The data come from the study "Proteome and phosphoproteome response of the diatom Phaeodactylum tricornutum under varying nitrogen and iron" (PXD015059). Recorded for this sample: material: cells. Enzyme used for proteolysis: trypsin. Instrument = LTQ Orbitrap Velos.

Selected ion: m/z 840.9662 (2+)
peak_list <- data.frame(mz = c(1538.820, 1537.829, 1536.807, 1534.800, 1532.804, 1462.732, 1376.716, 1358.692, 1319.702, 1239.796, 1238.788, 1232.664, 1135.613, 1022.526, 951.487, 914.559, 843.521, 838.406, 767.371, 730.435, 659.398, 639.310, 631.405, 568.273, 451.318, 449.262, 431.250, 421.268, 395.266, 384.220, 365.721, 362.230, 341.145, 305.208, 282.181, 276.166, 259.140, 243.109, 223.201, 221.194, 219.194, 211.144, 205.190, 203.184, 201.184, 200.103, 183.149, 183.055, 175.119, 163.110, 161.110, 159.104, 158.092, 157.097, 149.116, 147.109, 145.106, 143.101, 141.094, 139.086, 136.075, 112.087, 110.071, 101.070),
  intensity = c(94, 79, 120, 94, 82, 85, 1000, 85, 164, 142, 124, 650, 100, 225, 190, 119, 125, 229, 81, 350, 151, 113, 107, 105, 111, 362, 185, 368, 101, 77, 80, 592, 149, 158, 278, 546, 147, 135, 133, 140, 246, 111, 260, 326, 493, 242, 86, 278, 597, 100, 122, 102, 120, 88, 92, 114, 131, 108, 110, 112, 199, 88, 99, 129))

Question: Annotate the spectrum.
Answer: y1+ 175.119, y2+ 276.166, y4+ 568.273, y5+ 639.310, y6+ 767.371, y7+ 838.406, y8+ 951.487, y9+ 1022.526, y10+ 1135.613, y11+ 1232.664, y12+ 1319.702, b1+ 362.230, b2+ 449.262, b4+ 659.398, b5+ 730.435, b6+ 843.521, b7+ 914.559, y1-NH3+ 158.092, y2-NH3+ 259.140, b2-H2O+ 431.250, a2+ 421.268, a4+ 631.405, internal PL-CO 183.149, internal AQ 200.103, internal PL 211.144, internal PLA 282.181, internal PLAL 395.266, immonium Q 101.070, immonium R-NH3 112.087, immonium Y 136.075

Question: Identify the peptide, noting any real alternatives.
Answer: {"[+304.2054]-GSPLALAQAYETR": "99%"}

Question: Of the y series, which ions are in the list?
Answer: y1, y2, y4, y5, y6, y7, y8, y9, y10, y11 and y12.

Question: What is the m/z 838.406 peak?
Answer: That's y7+ at m/z 838.406, in other words the last 7 residues (AQAYETR), charge 1+.

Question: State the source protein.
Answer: Porphobilinogen deaminase, chloroplastic (PTTT1_LOCUS54484, A0A8J9TGU4), residues 15 to 27.